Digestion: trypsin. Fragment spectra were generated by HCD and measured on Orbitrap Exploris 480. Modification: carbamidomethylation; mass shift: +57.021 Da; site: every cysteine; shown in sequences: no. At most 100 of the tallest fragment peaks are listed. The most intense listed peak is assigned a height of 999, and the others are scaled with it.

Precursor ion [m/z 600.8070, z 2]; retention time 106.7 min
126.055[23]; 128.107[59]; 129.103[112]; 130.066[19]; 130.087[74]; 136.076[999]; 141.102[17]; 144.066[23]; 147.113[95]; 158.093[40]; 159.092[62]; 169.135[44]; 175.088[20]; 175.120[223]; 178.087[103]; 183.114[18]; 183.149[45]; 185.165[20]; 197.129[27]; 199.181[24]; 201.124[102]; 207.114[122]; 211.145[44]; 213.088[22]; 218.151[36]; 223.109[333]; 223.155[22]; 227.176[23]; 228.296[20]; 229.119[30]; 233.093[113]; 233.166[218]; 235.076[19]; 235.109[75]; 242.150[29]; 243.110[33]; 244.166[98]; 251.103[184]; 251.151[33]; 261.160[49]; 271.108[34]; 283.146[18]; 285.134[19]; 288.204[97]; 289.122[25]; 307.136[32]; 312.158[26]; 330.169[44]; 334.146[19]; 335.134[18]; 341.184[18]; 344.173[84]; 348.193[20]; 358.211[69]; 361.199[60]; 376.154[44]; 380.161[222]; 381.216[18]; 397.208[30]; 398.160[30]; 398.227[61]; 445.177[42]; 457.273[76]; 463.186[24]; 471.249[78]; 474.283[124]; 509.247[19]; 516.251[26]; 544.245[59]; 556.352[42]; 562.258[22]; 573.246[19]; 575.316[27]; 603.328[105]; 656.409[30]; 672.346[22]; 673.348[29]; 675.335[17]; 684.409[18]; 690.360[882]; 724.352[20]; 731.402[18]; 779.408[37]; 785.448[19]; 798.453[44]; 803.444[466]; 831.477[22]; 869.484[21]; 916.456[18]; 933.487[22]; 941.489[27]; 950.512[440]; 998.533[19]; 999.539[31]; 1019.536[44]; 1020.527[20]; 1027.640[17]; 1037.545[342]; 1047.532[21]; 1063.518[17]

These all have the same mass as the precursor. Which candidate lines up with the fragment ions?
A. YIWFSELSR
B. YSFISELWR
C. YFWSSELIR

Answer: B, YSFISELWR. Ion matches (b and y): 2 for A, 9 for B and 3 for C.

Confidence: 0.99
Identified fragments: y1 at 175.120, y2 at 361.199, y3 at 474.283, y4 at 603.328, y5 at 690.360, y6 at 803.444, y7 at 950.512, y8 at 1037.545, b2 at 251.103, y1-NH3 at 158.093, y2-NH3 at 344.173, y5-H2O at 672.346, y7-NH3 at 933.487, y8-H2O at 1019.536, y8-NH3 at 1020.527, b2-H2O at 233.093, b3-H2O at 380.161, a2 at 223.109, internal-IS-H2O at 183.114, internal-IS at 201.124, internal-SF-CO at 207.114, internal-FI-CO at 233.166, internal-SF at 235.109, internal-FI at 261.160, internal-ISE-H2O at 312.158, internal-ISE at 330.169, internal-SFI at 348.193, immonium Y at 136.076, immonium W at 159.092